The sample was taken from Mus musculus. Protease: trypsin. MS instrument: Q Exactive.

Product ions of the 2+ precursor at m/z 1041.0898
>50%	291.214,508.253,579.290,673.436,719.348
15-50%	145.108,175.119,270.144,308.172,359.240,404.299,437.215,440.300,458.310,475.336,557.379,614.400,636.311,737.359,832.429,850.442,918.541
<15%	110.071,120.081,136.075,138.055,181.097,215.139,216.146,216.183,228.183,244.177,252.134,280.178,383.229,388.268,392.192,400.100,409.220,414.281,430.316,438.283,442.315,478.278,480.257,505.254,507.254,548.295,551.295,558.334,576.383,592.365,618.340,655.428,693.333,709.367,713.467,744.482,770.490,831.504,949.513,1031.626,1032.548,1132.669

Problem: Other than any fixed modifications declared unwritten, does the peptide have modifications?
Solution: Modified: yes (an iTRAQ 4-plex tag on the N-terminus and an iTRAQ 4-plex tag on K18).

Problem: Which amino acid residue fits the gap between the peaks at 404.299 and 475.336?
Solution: Measured gap 71.037 versus residue mass 71.037: a match to alanine (A).

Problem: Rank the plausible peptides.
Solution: {"[iTRAQ4plex]-YEAAGTLVTLSSAPTAIK[iTRAQ4plex]": "99%"}

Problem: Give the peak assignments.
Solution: immonium Y = 136.075; whole tag = 145.108; int. TL = 215.139; int. APT-H2O = 252.134; int. APT = 270.144; a1+ = 280.178; y1+ = 291.214; b1+ = 308.172; int. PTAI = 383.229; y2+ = 404.299; a2+ = 409.220; b2+ = 437.215; y3-NH3+ = 458.310; y3+ = 475.336; a3+ = 480.257; b3+ = 508.253; a4+ = 551.295; y4+ = 576.383; b4+ = 579.290; b5+ = 636.311; y5-H2O+ = 655.428; y5+ = 673.436; a6+ = 709.367; b6-H2O+ = 719.348; b6+ = 737.359; y7+ = 831.504; b7-H2O+ = 832.429; b7+ = 850.442; y8+ = 918.541; b8+ = 949.513; y9+ = 1031.626; b9-H2O+ = 1032.548; y10+ = 1132.669

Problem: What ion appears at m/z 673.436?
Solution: The ion observed at m/z 673.436 is y5+. It represents the last 5 residues (PTAIK), charge 1+.